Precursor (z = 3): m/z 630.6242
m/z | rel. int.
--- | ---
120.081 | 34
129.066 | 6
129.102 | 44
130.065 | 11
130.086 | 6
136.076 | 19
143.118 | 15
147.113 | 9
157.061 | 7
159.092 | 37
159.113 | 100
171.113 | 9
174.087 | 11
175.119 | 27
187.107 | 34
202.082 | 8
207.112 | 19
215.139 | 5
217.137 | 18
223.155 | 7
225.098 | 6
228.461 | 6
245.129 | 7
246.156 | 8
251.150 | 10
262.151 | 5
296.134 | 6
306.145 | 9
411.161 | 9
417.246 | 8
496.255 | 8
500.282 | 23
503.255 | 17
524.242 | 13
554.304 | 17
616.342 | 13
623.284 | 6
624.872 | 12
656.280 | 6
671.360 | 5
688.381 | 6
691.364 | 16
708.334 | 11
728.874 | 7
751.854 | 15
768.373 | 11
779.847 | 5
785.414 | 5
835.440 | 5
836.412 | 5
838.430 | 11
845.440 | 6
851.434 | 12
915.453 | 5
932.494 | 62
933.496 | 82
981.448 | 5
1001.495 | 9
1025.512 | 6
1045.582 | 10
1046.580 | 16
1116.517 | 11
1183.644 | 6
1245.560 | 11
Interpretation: NSWSGIEDYFHHLER
Conf.: 99%
Molecular formula: C85H116N24O26; Theoretical neutral mass: 1888.8493 Da; Cleavages seen: 11 of 14; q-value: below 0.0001; Source protein: Protein Aster-A (GRAMD1A, Q96CP6); Residues: 514-528; Protein's organism: Homo sapiens; Order not fixed by the main ion series: N1-S2, G5-I6, L13-E14
Matched peaks: 175.119 -> y1; 417.246 -> y3; 554.304 -> y4; 691.364 -> y5; 838.430 -> y6; 1001.495 -> y7; 1116.517 -> y8; 1245.560 -> y9; 623.284 -> y9²⁺; 708.334 -> y11²⁺; 751.854 -> y12²⁺; 202.082 -> b2; 174.087 -> a2; 120.081 -> imm F; 136.076 -> imm Y; 159.092 -> imm W

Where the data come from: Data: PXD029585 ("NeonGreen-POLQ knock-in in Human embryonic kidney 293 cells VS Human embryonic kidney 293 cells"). Sample from Homo sapiens. Sample conditions: strain: HEK-293T; material: nuclear extract; extract: mNeonGreen-Trap immunoprecipitation. The protein sample was treated with trypsin for digestion. Measured on Orbitrap Exploris 480 (HCD).